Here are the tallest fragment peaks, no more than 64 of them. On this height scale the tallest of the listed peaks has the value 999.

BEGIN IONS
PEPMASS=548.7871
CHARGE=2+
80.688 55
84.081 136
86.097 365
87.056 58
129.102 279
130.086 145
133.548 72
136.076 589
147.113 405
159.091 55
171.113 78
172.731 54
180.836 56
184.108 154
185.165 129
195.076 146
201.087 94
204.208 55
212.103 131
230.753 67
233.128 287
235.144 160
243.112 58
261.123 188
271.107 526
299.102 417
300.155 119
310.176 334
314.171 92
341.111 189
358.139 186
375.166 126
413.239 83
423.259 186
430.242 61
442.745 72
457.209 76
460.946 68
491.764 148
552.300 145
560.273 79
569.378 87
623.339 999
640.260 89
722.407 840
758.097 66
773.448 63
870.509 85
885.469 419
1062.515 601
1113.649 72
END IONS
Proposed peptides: {"NPYVAELYK": 0.99}
Mods: none
Molecular formula: C52H77N11O15
Observed mass: 1095.560 Da
Stretches of unproven order: none
Annotated peaks: y5 623.339; y6 722.407; imm. Y 136.076; y7 885.469; y1 147.113; imm. L/I 86.097; y2 310.176; internal-PY-CO 233.128; y1-H2O 129.102; internal-PY 261.123; b3-NH3 358.139; y3 423.259; a2 184.108; y8++ 491.764; b2-NH3 195.076; y4 552.300; y1-NH3 130.086; imm. K-NH3 84.081; b2 212.103; b3 375.166; internal-VAE 300.155; internal-AE 201.087; internal-AEL 314.171; internal-VAEL 413.239; internal-PYVAE 560.273; internal-VA 171.113; b4-NH3 457.209; a1 87.056

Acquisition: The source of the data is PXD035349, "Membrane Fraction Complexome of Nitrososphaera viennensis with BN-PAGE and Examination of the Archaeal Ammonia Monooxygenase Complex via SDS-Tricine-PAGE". Sample species: Nitrososphaera viennensis EN76. The study characterises the membrane protein complexes of the ammonia-oxidizing archaeon Nitrososphaera viennensis to determine the subunit composition of the ammonia monooxygenase (AMO) complex. Membrane proteins from bioreactor-grown cells were separated by blue native PAGE, and gel bands were analysed by proteomics. The main AMO band was further resolved by SDS-Tricine-PAGE, and an AmoC band was digested with trypsin, chymotrypsin or GluC to distinguish AmoC homologs. The proteins had been digested by trypsin. Data acquired on Q Exactive HF. Where isotope peaks gave a fragment's charge, it was converted to its singly charged m/z.